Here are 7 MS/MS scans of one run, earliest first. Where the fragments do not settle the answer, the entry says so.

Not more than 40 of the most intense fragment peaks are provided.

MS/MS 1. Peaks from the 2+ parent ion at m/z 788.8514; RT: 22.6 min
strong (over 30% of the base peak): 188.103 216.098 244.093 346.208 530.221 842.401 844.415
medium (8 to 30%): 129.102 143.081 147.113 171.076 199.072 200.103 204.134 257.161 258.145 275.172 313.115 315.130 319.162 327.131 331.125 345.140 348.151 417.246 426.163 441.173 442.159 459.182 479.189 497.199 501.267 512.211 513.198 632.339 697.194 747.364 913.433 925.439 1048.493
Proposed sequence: NTDPASM(+15.99)PDNTAAQK
Probability: 70%
Ions assigned: 147.11 [y1]; 275.17 [y2]; 346.21 [y3]; 417.25 [y4]; 632.34 [y6]; 747.36 [y7]; 844.42 [y8]; 216.10 [b2]; 331.13 [b3]; 129.10 [y1-H2O]; 257.16 [y2-H2O]; 258.15 [y2-NH3]; 501.27 [y5-NH3]; 199.07 [b2-NH3]; 313.12 [b3-H2O]; 188.10 [a2]; 143.08 [int. AA]; 200.10 [int. AQ]; 327.13 [int. PDN]

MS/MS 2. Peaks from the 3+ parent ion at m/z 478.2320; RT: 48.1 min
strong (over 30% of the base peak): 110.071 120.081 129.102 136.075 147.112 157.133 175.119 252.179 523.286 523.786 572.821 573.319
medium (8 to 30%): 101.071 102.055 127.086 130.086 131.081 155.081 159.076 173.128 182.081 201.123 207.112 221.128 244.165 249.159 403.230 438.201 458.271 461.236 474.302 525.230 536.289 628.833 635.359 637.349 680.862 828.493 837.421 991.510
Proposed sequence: KLYMVSDASGSM(+15.99)K
Probability: 99%
Error: +0.3 ppm; Bonds covered: 6 of 12
Ions assigned: 147.11 [y1]; 438.20 [y4]; 525.23 [y5]; 536.29 [b4]; 635.36 [b5]; 837.42 [b7]; 129.10 [y1-H2O]; 130.09 [y1-NH3]; 461.24 [y5-CH4SO]; 136.08 [Imm-Y]

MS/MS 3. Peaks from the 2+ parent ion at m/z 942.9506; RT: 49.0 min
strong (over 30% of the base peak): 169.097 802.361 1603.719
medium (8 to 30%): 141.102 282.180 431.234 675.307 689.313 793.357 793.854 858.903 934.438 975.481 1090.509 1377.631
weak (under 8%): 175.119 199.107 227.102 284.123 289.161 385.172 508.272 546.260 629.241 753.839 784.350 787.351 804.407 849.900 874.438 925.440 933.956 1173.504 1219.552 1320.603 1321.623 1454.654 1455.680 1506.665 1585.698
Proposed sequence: PALPEGTEDTAKEDAANR
Probability: 99%
Error: +0.3 ppm; Bonds covered: 14 of 17
Ions assigned: 175.12 [y1]; 289.16 [y2]; 431.23 [y4]; 546.26 [y5]; 675.31 [y6]; 874.44 [y8]; 975.48 [y9]; 1090.51 [y10]; 1219.55 [y11]; 1320.60 [y12]; 1377.63 [y13]; 689.31 [y13^2]; 1506.67 [y14]; 753.84 [y14^2]; 1603.72 [y15]; 802.36 [y15^2]; 858.90 [y16^2]; 169.10 [b2]; 282.18 [b3]; 508.27 [b5]; 1454.65 [b14]; 1585.70 [y15-H2O]; 793.36 [y15-H2O^2]; 793.85 [y15-NH3^2]; 849.90 [y16-H2O^2]; 1321.62 [b13-H2O]; 141.10 [a2]; 934.44 [prec-NH3^2]; 199.11 [int. PE-CO]; 227.10 [int. PE]; 284.12 [int. PEG]; 385.17 [int. PEGT]; 629.24 [int. PEGTED]

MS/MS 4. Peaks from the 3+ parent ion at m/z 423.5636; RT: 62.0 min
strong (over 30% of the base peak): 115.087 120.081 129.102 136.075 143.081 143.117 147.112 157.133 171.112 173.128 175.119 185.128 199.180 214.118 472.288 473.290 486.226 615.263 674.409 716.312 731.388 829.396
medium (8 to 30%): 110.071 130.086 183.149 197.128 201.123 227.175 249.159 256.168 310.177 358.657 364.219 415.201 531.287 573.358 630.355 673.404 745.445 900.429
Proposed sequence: ILAAALTEC(+71.04)HR
Probability: 75%
Ions assigned: 175.12 [y1]; 486.23 [y3]; 615.26 [y4]; 716.31 [y5]; 358.66 [y5^2]; 829.40 [y6]; 415.20 [y6^2]; 900.43 [y7]; 227.18 [b2]; 199.18 [a2]; 214.12 [int. AAA]; 110.07 [Imm-H]

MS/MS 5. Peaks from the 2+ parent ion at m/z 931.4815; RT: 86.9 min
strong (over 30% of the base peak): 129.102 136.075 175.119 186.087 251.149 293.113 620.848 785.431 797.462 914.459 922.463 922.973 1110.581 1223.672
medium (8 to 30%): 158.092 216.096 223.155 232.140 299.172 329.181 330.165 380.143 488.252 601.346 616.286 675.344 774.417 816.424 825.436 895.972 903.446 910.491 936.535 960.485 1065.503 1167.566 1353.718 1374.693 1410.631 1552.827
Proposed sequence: YESLELC(+57.02)R(+14.02)PVLQQGR
Probability: 85%
Error: -1.7 ppm; Bonds covered: 8 of 14
Ions assigned: 175.12 [y1]; 232.14 [y2]; 488.25 [y4]; 601.35 [y5]; 797.46 [y7]; 620.85 [y10^2]; 785.43 [y13^2]; 293.11 [b2]; 380.14 [b3]; 1065.50 [b8]; 1374.69 [b11]; 158.09 [y1-NH3]; 1110.58 [y9-NH3]; 1223.67 [y10-NH3]; 1552.83 [y13-NH3]; 922.46 [prec-H2O^2]; 922.97 [prec-NH3^2]; 186.09 [int. QG]; 330.17 [int. ESL]; 136.08 [Imm-Y]

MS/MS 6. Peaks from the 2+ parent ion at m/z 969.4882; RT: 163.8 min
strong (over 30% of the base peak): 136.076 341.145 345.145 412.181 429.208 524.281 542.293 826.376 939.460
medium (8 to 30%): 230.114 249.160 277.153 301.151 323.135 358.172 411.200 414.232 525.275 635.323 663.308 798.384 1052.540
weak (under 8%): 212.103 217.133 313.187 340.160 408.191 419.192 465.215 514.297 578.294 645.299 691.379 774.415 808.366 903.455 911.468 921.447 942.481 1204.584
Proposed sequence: QTQAIPYTGPFYLLYY
Probability: 90%
Error: +0.4 ppm; Bonds covered: 7 of 15
Ions assigned: 345.15 [y2]; 230.11 [b2]; 358.17 [b3]; 429.21 [b4]; 542.29 [b5]; 903.46 [b8]; 1204.58 [b11]; 212.10 [b2-H2O]; 340.16 [b3-H2O]; 341.15 [b3-NH3]; 411.20 [b4-H2O]; 412.18 [b4-NH3]; 524.28 [b5-H2O]; 514.30 [a5]; 249.16 [int. YL-CO]; 277.15 [int. YL]; 301.15 [int. TQA]; 313.19 [int. QAI]; 408.19 [int. PFY]; 414.23 [int. TQAI]; 419.19 [int. PYTG]; 465.22 [int. GPFY]; 136.08 [Imm-Y]

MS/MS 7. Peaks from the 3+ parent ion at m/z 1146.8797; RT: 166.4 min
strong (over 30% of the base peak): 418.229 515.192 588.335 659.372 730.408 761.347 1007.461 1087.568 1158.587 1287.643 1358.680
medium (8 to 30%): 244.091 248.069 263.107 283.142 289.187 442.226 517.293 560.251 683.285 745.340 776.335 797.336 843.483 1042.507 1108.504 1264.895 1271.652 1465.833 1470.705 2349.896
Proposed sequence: no confident match

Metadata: Organism: Mus musculus. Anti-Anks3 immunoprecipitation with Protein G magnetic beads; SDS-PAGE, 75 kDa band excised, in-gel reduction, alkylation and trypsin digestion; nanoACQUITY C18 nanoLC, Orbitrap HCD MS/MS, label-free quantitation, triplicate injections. The protein sample was treated with trypsin for digestion. Acquired on Q Exactive Plus.